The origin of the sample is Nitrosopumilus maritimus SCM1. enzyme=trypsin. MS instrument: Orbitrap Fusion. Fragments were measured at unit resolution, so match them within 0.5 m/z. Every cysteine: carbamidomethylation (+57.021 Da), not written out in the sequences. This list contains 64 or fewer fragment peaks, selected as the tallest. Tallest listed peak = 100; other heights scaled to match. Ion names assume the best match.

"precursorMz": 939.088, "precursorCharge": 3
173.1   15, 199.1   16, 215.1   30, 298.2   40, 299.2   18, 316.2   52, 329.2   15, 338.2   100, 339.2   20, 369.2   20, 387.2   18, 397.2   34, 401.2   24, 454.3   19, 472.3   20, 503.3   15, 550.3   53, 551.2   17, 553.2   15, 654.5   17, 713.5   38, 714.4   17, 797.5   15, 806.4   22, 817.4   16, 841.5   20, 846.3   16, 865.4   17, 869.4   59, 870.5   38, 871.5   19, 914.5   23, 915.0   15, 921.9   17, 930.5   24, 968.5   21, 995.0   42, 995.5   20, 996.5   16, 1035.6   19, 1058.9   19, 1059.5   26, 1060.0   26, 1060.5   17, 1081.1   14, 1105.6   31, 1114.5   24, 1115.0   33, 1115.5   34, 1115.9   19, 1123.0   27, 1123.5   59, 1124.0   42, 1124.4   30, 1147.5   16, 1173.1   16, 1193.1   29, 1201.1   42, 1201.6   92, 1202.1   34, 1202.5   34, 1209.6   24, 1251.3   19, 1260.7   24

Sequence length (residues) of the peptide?
24 residues.

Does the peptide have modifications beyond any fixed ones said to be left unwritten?
No modifications to list.

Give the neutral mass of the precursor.
The m/z less the proton mass (1.00728), all multiplied by 3, is 2814.242 Da.

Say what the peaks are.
{"338.2": "y2 +YR", "550.3": "y4 +PD", "713.5": "y5 +Y", "869.4": "y7 +GV", "968.5": "y8 +V", "1105.6": "y9 +H", "797.5": "y13++", "914.5": "y15++ +FS", "1058.9": "y17++ +EC", "1123.5": "y18++ +Q", "1201.1": "y20++ +GV", "215.1": "b2 +VD", "316.2": "b3 +T", "472.3": "b5 +VG", "298.2": "b3-H2O", "397.2": "b4-H2O", "454.3": "b5-H2O", "387.2": "a4", "553.2": "b6-H2O or y9++", "551.2": "y4 isotope", "714.4": "y5 isotope", "870.5": "y7 isotope"}

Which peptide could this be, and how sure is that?
VDTVGVQECFSNNMEHVGVYPDYR
Posterior probability: 0.99
Also possible: none found

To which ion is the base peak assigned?
The signal at m/z 338.2 is annotated y2: the last 2 residues (YR), charge 1+.

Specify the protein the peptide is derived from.
histidine kinase (Nmar_1766, A9A3W2), residues 241 to 264.